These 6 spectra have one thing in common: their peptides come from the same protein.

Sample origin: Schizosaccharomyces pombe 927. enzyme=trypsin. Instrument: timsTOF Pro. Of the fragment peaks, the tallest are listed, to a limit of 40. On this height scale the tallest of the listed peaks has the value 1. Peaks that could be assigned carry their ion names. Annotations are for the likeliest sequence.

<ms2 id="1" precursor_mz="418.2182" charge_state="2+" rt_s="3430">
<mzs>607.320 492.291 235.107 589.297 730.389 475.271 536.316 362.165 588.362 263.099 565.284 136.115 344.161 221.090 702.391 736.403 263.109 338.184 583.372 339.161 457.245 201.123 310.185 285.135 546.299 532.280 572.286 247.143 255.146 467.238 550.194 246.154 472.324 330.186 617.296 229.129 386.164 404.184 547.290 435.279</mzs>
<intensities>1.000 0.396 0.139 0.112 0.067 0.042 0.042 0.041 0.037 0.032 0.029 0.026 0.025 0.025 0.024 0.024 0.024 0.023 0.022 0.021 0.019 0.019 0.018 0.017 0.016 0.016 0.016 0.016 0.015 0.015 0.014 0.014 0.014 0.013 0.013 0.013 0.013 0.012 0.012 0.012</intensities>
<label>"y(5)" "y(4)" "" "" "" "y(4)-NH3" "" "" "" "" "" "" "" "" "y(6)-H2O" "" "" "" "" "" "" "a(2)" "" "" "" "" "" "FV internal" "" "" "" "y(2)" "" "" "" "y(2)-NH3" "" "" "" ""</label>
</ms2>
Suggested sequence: DIDFVAR
Posterior probability: 90%

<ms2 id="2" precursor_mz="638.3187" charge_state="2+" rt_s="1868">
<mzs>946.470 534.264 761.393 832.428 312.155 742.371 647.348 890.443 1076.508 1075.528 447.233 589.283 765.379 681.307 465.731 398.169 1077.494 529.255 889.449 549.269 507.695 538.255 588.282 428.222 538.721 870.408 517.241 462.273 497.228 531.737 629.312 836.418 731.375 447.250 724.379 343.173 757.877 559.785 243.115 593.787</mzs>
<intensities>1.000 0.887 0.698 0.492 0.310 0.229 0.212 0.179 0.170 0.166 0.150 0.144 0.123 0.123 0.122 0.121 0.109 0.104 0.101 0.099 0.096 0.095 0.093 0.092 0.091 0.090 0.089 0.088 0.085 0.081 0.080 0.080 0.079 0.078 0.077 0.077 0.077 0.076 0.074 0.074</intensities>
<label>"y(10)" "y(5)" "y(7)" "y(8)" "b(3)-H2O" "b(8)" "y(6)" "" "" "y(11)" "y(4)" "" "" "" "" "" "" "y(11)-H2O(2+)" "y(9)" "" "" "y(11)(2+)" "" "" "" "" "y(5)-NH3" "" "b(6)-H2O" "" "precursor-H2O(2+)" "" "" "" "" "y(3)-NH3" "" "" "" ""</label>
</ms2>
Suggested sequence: VTEGGANLSSGQR
Posterior probability: 99%

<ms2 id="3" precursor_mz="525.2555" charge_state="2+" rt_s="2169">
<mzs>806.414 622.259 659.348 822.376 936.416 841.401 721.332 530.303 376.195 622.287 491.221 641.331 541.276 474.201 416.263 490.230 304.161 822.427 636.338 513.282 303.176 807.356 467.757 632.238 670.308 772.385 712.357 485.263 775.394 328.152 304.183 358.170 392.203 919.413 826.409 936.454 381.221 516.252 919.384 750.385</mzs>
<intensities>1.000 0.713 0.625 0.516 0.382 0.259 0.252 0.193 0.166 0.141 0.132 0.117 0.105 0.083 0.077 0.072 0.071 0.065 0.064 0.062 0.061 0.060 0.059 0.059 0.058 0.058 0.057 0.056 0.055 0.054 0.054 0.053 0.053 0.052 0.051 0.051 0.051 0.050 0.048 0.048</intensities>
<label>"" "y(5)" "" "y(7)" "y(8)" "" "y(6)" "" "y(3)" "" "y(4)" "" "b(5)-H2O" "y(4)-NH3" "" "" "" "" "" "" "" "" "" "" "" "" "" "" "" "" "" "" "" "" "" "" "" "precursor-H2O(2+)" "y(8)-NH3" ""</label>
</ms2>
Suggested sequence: INTVMDSNR
Posterior probability: 99%
Probable second peptide in the scan: DKFENLGAR (2+, m/z 525.27): 303.176 -> y(3), 416.263 -> y(4), 530.303 -> y(5), 659.348 -> y(6), 806.414 -> y(7)

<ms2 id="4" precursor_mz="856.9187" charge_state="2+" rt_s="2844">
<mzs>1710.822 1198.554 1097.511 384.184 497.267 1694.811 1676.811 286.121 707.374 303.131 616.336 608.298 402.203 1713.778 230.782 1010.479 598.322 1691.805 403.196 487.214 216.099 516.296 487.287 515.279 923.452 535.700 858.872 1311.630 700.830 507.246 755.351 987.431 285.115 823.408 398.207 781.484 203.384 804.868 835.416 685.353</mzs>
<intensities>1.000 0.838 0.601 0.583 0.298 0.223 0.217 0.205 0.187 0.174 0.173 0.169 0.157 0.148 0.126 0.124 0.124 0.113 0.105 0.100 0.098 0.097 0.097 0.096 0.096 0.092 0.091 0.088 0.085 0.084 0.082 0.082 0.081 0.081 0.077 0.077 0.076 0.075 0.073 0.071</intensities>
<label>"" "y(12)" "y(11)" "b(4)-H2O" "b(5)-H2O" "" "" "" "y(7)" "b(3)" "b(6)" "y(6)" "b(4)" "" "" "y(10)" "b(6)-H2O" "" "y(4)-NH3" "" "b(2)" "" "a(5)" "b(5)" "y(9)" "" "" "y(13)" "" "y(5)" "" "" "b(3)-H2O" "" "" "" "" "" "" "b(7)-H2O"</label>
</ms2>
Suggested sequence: SQSVITSSTDVTSSASR
Posterior probability: 99%

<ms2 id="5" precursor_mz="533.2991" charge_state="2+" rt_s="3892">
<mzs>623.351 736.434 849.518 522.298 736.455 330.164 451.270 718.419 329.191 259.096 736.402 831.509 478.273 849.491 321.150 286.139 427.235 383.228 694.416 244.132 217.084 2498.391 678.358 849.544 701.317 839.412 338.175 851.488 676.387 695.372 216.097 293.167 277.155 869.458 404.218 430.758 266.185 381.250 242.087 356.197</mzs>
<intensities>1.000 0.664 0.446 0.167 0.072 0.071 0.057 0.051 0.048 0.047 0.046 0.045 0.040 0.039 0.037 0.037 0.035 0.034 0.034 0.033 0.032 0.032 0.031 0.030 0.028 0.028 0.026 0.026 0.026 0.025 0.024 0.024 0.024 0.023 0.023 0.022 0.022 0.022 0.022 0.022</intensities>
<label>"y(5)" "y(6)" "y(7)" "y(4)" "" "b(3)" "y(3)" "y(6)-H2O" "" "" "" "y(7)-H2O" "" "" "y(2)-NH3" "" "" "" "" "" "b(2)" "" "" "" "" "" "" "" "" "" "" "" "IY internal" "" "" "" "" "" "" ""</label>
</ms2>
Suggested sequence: SELITAIYR
Posterior probability: 99%

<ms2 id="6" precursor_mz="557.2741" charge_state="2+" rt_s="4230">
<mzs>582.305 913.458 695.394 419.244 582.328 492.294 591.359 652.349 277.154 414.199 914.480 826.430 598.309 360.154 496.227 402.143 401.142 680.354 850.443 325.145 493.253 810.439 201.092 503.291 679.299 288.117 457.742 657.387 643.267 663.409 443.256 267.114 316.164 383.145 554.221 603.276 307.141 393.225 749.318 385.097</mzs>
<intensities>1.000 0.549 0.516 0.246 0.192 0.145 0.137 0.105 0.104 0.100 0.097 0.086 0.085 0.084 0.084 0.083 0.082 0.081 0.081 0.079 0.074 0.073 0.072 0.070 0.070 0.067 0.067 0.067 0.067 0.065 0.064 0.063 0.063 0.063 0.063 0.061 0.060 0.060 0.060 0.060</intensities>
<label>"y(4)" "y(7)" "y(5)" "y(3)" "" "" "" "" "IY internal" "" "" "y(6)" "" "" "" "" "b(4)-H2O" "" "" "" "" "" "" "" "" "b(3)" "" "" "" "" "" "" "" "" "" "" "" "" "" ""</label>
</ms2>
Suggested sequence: EASMIYMLR
Posterior probability: 99%

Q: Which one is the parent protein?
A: ATP-binding cassette transporter abc2 (abc2, Q10185).

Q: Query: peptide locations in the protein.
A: SELITAIYR (344-352), DIDFVAR (616-622), EASMIYMLR (787-795), SQSVITSSTDVTSSASR (841-857), VTEGGANLSSGQR (1369-1381), INTVMDSNR (1434-1442).

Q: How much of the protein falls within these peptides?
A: Coverage by residue: 64 of 1478 (4%).